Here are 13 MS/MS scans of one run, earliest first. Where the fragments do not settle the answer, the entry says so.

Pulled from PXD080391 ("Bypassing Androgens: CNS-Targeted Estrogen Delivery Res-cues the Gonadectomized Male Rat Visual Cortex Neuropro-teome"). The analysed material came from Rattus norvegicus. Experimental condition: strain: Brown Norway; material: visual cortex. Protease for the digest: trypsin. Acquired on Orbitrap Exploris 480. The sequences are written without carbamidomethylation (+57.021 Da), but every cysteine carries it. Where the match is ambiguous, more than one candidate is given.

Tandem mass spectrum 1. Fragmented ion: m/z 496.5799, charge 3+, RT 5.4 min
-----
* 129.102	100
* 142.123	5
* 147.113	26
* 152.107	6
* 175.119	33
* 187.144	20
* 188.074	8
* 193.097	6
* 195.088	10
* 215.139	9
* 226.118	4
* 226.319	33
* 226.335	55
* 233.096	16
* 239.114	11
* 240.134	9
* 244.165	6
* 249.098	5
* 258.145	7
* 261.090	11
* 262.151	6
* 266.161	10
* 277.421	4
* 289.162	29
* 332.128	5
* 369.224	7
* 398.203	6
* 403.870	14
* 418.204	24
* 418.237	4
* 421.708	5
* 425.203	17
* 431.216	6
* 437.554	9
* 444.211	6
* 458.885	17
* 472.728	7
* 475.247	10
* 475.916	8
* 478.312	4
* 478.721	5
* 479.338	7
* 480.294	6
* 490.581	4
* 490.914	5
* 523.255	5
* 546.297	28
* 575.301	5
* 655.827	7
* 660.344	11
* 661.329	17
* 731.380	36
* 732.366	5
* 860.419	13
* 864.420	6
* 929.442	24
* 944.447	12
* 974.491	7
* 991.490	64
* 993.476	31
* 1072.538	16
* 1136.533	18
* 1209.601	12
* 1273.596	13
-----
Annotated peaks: y1 +R (175.119), y2 +N (289.162), y3 +E (418.204), y4 +K (546.297), y5 +N(deam) (661.329), y6 +A (732.366), y9 +KM(ox)E (1136.533), y10 +H (1273.596), y10+++ (425.203), y11+++ +T (458.885), b2 +LT (215.139), b4 +HK (480.294), y8-CH4SO (944.447), y9-CH4SO (1072.538), y10-CH4SO (1209.601), a2 (187.144), p-CH4SO+++ (475.247), p-H2O+++ (490.581), internal EAN(deam)K (444.211), p-H2O+++ M+1 (490.914)
Likeliest peptide: LTHKM(ox)EAN(deam)KENR (good)
Cleavages seen: 10 of 11

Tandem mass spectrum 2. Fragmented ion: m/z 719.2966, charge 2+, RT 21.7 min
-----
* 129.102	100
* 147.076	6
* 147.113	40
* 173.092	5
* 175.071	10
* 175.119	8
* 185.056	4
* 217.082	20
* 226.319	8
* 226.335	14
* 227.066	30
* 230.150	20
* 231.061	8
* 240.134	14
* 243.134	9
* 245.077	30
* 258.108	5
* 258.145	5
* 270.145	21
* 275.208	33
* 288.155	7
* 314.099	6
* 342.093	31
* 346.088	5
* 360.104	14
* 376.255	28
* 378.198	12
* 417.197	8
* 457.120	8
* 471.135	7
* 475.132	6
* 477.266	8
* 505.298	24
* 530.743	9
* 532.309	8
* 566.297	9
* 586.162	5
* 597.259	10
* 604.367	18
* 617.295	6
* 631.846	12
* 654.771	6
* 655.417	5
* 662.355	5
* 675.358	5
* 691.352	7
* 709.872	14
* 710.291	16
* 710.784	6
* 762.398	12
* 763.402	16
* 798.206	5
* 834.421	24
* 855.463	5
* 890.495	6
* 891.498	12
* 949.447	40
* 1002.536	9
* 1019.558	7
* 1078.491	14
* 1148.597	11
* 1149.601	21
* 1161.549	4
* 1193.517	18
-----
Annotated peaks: y1 +K (147.113), y2 +K (275.208), y3 +T (376.255), y4 +E (505.298), y5 +V (604.367), y7 +DD (834.421), y8 +D (949.447), y9 +E (1078.491), y10 +D (1193.517), y10++ (597.259), y11++ +D (654.771), b2 +ED (245.077), b3 +D (360.104), y1-H2O (129.102), y9-H2O++ (530.743), b2-H2O (227.066), b3-H2O (342.093), b4-H2O (471.135), b5-H2O (586.162), a2 (217.082), p-H2O++ (710.291), p-NH3++ (710.784), internal TK (230.150), internal DD (231.061), internal DDD (346.088), internal DDED (475.132)
Likeliest peptide: EDDEDDDVETKK (firm)
Cleavages seen: 10 of 11
Specificity: one end was not made by the enzyme

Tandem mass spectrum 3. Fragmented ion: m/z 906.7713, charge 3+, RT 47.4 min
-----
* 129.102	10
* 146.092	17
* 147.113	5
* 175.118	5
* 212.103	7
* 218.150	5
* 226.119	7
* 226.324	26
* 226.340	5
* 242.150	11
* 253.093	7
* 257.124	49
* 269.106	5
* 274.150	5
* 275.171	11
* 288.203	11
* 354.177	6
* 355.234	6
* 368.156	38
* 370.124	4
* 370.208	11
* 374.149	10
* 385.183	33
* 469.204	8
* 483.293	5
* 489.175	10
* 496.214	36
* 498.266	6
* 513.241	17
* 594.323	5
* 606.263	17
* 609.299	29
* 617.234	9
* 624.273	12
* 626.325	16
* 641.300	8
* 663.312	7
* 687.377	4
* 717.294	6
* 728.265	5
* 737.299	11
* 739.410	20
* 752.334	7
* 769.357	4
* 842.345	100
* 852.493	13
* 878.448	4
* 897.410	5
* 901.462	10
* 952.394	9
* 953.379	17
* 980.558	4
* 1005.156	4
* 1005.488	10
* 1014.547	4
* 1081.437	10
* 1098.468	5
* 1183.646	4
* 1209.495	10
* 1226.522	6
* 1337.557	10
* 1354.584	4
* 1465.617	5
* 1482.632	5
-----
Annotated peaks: y3 +HMS (374.149), y4 +N(deam) (489.175), y5 +Q (617.234), y7 +PQ (842.345), y9 +QQ (1098.468), y10 +Q (1226.522), y11 +Q (1354.584), y12 +Q (1482.632), b2 +QQ (257.124), b3 +Q (385.183), b4 +Q (513.241), b5 +L (626.325), b6 +L (739.410), b7 +I (852.493), b8 +Q (980.558), y6-NH3 (728.265), y8-H2O (952.394), y8-NH3 (953.379), y9-NH3 (1081.437), y10-NH3 (1209.495), y11-NH3 (1337.557), y12-NH3 (1465.617), b3-NH3 (368.156), b4-NH3 (496.214), b5-NH3 (609.299), internal QP (226.119), internal QL (242.150), internal N(deam)H (253.093), internal HM (269.106), internal QQP (354.177), internal QLL (355.234), internal QQL (370.208), internal PQQN(deam) (469.204), internal QQLL (483.293), internal QQQL (498.266), internal PQQN(deam)H (606.263), internal PQQN(deam)HM (737.299)
Likeliest peptide: QQQQLLIQQQQQQQQPQQN(deam)HMS (firm)
Cleavages seen: 15 of 21
From protein: Protein lin-7 homolog (Lin7a, M0R7K1)
Residues: 210-231

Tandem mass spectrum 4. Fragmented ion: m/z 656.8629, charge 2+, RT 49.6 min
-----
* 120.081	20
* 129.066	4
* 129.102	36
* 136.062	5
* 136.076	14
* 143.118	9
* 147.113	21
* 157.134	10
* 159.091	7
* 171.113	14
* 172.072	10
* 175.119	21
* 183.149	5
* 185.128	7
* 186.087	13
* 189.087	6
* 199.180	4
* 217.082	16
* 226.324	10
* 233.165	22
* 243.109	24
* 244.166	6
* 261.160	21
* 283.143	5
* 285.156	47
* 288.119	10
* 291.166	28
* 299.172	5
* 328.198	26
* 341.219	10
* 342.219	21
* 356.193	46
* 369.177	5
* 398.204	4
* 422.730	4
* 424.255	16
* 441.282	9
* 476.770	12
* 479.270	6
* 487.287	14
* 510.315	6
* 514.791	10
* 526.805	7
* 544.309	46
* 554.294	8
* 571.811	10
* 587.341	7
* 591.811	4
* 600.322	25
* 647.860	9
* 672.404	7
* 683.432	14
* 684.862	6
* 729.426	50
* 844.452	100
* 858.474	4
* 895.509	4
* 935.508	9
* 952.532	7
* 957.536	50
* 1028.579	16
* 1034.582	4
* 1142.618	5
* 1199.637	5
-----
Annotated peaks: y1 +K (147.113), y3 +GS (291.166), y5 +PV (487.287), y6 +G (544.309), y7 +K (672.404), y8 +G (729.426), y9 +D (844.452), y9++ (422.730), y10 +I (957.536), y10++ (479.270), y11 +A (1028.579), y11++ (514.791), y12 +N (1142.618), y12++ (571.811), y13 +G (1199.637), y13++ (600.322), b2 +LG (171.113), b3 +N (285.156), b4 +A (356.193), y1-H2O (129.102), y13-NH3++ (591.811), a2 (143.118), a4 (328.198), p-H2O++ (647.860), internal AI-CO (157.134), internal GN (172.072), internal AI (185.128), internal NA (186.087), internal GNA (243.109), internal NAI (299.172)
Likeliest peptide: LGNAIDGKGPVGSK (firm)
Cleavages seen: 11 of 13
Specificity: one end was not made by the enzyme

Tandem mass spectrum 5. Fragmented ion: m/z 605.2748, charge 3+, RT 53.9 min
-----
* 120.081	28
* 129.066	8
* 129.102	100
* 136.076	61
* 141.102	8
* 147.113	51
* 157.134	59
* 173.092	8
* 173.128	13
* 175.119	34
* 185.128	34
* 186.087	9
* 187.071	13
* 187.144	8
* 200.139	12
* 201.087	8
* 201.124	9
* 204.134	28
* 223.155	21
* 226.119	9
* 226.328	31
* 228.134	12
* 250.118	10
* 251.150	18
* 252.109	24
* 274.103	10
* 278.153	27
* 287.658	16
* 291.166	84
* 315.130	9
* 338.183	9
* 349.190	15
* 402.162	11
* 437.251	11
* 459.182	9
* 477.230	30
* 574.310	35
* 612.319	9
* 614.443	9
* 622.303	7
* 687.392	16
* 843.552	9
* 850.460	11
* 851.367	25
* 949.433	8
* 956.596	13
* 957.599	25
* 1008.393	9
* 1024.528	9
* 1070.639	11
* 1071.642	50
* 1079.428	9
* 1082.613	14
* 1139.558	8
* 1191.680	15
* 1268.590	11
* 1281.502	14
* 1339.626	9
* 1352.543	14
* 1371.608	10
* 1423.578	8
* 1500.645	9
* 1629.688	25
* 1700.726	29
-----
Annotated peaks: y1 +K (147.113), y2 +M (278.153), y3 +A (349.190), y6 +MAA (622.303), y12 (1371.608), y13 +Q(deam) (1500.645), y14 +E (1629.688), y15 +A (1700.726), b2 +LA (185.128), y1-H2O (129.102), a2 (157.134), imm(Y) (136.076)
Likeliest peptide: LAEQ(deam)AERYDDMAAAMK (good)
Cleavages seen: 8 of 15

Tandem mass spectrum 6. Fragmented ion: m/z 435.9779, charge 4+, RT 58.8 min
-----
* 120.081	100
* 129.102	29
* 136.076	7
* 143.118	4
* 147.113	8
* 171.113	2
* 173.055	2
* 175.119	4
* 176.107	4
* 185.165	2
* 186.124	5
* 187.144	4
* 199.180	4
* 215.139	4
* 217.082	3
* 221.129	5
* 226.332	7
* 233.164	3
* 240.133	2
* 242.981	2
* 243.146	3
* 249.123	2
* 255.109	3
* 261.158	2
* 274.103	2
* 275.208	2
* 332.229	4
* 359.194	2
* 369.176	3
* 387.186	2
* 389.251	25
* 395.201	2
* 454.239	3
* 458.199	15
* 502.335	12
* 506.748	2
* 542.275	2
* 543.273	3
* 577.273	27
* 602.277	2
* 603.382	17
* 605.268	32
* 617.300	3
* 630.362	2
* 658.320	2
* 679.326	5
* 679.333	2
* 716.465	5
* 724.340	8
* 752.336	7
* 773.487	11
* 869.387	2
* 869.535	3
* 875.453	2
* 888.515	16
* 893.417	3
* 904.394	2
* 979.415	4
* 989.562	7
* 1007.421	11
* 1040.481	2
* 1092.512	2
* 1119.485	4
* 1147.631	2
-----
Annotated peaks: y1 +K (147.113), y2 +K (275.208), y3 +G (332.229), y4 +G (389.251), y5 +L (502.335), y6 +T (603.382), y7 +L (716.465), y8 +G (773.487), y9 +N(deam) (888.515), y10 +T (989.562), b4 (458.199), b5 +F (605.268), b6 +F (752.336), y1-H2O (129.102), b2-NH3 (255.109), b9-H2O (1007.421), a5 (577.273), a6 (724.340), internal GL-CO (143.118), internal GL (171.113), internal N(deam)G (173.055), internal GK (186.124), internal LT-CO (187.144), internal LT (215.139), internal TN(deam) (217.082), internal FT-CO (221.129), internal GGK (243.146), internal FT (249.123), internal TN(deam)G (274.103), internal TN(deam)GL (387.186), imm(F) (120.081)
Likeliest peptide: DREGFFTN(deam)GLTLGGKK (firm)
Cleavages seen: 12 of 15
From protein: Profilin-2 (Pfn2, Q9EPC6)
Residues: 55-70

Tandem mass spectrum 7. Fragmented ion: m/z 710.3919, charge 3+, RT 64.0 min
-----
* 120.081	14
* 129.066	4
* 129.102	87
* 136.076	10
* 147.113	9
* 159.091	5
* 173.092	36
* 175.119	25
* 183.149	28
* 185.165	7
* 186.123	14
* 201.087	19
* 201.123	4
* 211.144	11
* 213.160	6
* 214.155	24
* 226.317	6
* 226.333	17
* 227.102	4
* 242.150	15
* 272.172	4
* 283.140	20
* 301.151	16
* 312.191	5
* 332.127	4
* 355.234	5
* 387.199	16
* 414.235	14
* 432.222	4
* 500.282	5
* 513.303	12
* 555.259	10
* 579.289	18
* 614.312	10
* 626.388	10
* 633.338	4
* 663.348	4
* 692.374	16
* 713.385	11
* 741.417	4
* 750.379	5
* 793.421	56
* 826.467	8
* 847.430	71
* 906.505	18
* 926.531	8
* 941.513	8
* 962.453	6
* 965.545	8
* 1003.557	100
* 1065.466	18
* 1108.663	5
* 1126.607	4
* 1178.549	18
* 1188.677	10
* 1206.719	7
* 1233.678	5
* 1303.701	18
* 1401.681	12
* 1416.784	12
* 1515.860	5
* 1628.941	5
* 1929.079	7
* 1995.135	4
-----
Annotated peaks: y1 +R (175.119), y3 +QE (432.222), y4 +F (579.289), y5 +I (692.374), y6 +T (793.421), y7 +I (906.505), y8 +P (1003.557), y10 +GK (1188.677), y17 (1929.079), b2 +AE (201.087), b6 (614.312), b7 +V (713.385), a2 (173.092), internal N(deam)GK (301.151), internal PIT (312.191), internal N(deam)GKL (414.235), imm(F) (120.081)
Likeliest peptide: AEN(deam)GKLVNNGKPITIFQER (good)
Cleavages seen: 11 of 18
From protein: Glyceraldehyde-3-phosphate dehydrogenase (Mir100hgl, M0R660)
Residues: 89-107

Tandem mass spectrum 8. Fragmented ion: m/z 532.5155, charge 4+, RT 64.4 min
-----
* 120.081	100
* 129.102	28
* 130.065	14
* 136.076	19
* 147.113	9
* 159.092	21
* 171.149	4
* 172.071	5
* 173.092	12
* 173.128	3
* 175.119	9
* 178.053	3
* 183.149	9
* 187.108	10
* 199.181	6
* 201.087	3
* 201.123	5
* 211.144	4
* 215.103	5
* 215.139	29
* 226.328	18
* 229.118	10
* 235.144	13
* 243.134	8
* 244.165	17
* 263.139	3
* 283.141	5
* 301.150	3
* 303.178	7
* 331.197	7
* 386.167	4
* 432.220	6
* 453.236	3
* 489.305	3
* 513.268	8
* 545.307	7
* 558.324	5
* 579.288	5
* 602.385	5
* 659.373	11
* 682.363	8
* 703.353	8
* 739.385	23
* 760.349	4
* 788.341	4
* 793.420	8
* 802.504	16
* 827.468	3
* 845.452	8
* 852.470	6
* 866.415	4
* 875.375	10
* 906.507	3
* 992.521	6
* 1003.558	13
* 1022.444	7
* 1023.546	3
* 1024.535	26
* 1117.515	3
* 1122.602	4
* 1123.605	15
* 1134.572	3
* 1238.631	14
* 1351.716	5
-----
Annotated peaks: y1 +K (147.113), y2 +P (244.165), y3 +S (331.197), y5 +NL (558.324), y6 +T (659.373), y7 +W (845.452), y8 +F (992.521), b10 (1022.444), y1-H2O (129.102), b11-H2O (1117.515), internal GGG (172.071), imm(F) (120.081), imm(W) (159.092)
Likeliest peptide: FN(deam)GGGHINHSIFWTNLSPK (fair) / FNGGGHIN(deam)HSIFWTNLSPK (speculative)
From protein: Superoxide dismutase [Mn], mitochondrial (Sod2, P07895)
Residues: 90-108

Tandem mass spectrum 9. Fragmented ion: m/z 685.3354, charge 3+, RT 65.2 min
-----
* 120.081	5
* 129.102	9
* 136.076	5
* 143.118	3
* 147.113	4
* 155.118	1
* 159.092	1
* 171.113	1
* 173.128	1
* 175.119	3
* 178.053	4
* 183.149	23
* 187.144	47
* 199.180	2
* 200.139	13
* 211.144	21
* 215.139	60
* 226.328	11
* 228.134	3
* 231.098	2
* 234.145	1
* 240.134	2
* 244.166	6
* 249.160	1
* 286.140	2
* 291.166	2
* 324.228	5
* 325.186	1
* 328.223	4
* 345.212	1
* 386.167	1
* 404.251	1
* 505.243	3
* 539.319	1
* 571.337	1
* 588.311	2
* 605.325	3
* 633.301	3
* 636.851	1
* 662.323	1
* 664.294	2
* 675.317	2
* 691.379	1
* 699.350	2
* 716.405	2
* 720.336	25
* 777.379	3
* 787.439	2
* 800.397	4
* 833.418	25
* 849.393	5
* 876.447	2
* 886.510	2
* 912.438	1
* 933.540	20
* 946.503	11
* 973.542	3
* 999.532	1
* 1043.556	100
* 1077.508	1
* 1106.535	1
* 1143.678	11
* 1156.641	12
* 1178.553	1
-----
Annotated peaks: y1 +K (147.113), y2 +S (234.145), y3 +G (291.166), y4 +L (404.251), y7 +GGS (605.325), y9 +EN(deam) (849.393), y11 +EV (1077.508), y12 +T (1178.553), b6 (664.294), b7 +L (777.379), b8 +V (876.447), b10 +TE (1106.535), y1-H2O (129.102), b2-H2O (240.134), imm(Y) (136.076)
Likeliest peptide: EKGADYLVTEVEN(deam)GGSLGSK (good)
Cleavages seen: 11 of 19

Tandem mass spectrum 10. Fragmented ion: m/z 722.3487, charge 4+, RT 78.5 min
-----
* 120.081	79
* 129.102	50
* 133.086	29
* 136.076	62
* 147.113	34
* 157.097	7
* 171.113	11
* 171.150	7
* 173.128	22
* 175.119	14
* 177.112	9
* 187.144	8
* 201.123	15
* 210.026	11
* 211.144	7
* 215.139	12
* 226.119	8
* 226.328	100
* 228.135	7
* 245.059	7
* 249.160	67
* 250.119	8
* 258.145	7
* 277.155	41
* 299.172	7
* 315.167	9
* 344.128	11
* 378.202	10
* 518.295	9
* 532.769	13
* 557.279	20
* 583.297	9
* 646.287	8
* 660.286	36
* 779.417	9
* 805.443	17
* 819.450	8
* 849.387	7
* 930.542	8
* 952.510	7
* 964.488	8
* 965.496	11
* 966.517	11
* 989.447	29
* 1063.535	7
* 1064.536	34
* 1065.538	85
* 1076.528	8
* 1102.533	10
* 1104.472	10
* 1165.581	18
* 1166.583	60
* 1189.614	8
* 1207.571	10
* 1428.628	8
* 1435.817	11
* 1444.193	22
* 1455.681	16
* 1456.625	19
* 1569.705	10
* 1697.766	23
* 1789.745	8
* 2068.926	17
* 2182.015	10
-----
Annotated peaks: y1 +K (147.113), y9 (1076.528), y10 +I (1189.614), b4 (557.279), b8 (989.447), b9 +N(deam) (1104.472), b11++ +SQ (660.286), b12 +H (1456.625), b13 +L (1569.705), b14 +Q (1697.766), b14++ (849.387), b17 +IEE (2068.926), b18 +L (2182.015), y1-H2O (129.102), y2-H2O (258.145), a12 (1428.628)
Likeliest peptide: RREDSMVDN(deam)SQHLQIEELMNALEK (fair) / RREDSMVDNSQ(deam)HLQIEELMNALEK (speculative)
From protein: ELKS/RAB6-interacting/CAST family member 2 (Erc2, A0A8I6AK27)
Residues: 784-807

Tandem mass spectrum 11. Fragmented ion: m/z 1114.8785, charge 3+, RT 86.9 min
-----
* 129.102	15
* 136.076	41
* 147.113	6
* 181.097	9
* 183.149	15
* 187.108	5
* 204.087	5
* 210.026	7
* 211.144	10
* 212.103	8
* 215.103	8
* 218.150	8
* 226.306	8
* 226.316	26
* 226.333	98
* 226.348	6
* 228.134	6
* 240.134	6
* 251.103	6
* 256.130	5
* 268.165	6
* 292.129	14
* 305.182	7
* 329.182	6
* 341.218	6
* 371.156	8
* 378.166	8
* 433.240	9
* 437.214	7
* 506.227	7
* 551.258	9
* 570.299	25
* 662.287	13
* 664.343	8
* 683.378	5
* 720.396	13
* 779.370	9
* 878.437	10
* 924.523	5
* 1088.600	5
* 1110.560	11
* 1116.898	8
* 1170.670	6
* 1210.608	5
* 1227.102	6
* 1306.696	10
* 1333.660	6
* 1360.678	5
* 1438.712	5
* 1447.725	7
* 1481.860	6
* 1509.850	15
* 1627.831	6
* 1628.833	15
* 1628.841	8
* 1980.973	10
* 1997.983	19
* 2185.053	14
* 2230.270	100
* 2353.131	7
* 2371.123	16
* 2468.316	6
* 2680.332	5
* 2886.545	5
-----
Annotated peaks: y1 +K (147.113), y3 +GT (305.182), y4 +Q (433.240), y5 +H (570.299), y6 +I (683.378), y8 +QL (924.523), y14 (1627.831), y18 (1997.983), b2 +VD (215.103), b3 +Y (378.166), b4 +Q (506.227), y1-H2O (129.102), a2 (187.108), internal TGP (256.130), internal GPI (268.165), internal PGTN(deam) (371.156), imm(Y) (136.076), y14 M+1 (1628.841)
Likeliest peptide: VDYQTGPIVWGEPGTN(deam)GQHAFYQLIHQGTK (fair) / VDYQTGPIVWGEPGTNGQ(deam)HAFYQLIHQGTK (speculative)
From protein: Glucose-6-phosphate isomerase (Gpi, Q6P6V0)
Residues: 371-400

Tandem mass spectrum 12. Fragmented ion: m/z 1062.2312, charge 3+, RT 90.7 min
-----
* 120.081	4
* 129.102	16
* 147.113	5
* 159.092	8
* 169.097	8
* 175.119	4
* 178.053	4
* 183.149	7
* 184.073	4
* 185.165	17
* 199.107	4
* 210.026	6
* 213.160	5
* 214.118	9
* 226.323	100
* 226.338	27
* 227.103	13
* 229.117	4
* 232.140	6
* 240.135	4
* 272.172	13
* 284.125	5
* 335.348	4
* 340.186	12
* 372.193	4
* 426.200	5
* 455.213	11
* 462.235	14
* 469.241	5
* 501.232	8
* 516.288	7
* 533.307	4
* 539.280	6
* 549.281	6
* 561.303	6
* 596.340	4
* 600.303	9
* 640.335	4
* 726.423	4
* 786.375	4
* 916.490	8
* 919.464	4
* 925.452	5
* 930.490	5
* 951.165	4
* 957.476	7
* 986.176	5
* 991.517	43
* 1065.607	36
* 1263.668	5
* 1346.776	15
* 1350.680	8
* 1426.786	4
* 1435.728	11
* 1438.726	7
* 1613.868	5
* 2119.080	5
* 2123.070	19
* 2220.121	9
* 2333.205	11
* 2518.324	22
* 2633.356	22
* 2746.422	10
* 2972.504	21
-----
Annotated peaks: y1 +R (175.119), y4 +LTC (549.281), y16++ (930.490), y19 +GMA (2119.080), y20 +T (2220.121), y21 +L (2333.205), y23 +GK (2518.324), y24 +N(deam) (2633.356), y25 +L (2746.422), y27 +PE (2972.504), y27+++ (991.517), b2 +VI (213.160), a2 (185.165), internal IPE (340.186), internal PELN(deam) (455.213), internal PNVSVV (596.340), imm(F) (120.081)
Likeliest peptide: VIPELN(deam)GKLTGMAFRVPTPNVSVVDLTCR (good)
Cleavages seen: 10 of 28

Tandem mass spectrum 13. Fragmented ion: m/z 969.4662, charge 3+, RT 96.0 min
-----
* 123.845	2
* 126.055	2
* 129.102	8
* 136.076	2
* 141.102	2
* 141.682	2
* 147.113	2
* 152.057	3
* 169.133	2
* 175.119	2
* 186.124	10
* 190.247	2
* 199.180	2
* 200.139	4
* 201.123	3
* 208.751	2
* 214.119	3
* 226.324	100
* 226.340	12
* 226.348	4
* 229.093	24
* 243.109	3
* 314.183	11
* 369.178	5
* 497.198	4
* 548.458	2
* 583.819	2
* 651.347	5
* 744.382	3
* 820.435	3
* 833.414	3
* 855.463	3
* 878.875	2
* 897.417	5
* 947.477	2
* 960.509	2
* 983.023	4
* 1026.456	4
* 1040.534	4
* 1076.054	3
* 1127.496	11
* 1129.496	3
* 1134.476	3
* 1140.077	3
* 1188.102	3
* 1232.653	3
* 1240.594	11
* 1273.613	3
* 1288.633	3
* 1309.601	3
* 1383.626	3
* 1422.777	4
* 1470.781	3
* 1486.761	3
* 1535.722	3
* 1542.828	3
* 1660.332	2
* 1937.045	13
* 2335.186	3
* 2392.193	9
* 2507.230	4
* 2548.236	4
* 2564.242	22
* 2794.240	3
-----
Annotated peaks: y1 +K (147.113), y6 (651.347), y8 +MD (897.417), y9 +E (1026.456), y10 +T (1127.496), y11 +L (1240.594), y17++ (983.023), y18++ +D (1040.534), y19++ +A (1076.054), y21++ +GA (1140.077), b3 +GGN (229.093), y1-H2O (129.102), y23-H2O++ (1188.102), y25-NH3 (2548.236), b6-NH3 (497.198), b17-H2O (1535.722), internal GGGA (243.109)
Likeliest peptide: GGNIGDGGGAADRVIN(deam)QILTEMDGMSTKK (tentative) / GGNIGDGGGAADRVINQ(deam)ILTEMDGMSTKK (speculative)